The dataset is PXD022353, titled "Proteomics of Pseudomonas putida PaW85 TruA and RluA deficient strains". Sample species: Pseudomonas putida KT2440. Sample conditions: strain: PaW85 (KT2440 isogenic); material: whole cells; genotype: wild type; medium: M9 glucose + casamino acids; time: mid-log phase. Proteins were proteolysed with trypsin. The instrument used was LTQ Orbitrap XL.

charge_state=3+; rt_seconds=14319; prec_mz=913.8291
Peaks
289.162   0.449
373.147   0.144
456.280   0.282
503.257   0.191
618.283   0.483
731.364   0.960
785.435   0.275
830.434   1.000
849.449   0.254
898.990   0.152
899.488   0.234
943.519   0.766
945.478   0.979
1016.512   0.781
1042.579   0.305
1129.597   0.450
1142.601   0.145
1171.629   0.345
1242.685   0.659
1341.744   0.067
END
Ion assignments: 289.162 y2 +NR | 503.257 y4 +VD | 618.283 y5 +D | 731.364 y6 +L | 830.434 y7 +V | 943.519 y8 +L | 1042.579 y9 +V | 1171.629 y10 +E | 1142.601 y20++ | 456.280 b4 | 785.435 b7 +TDI | 849.449 b15++ | 898.990 b16++ +V | 899.488 b16++ 13C
First choice: VEKVTDILKEGQEVEVLVLDVDNR, probable
PTMs: none; Formula: C119H203N31O42; Theoretical neutral mass: 2738.4702 Da; Intensity explained: 65%; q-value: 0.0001; Measured neutral mass: 2738.465 Da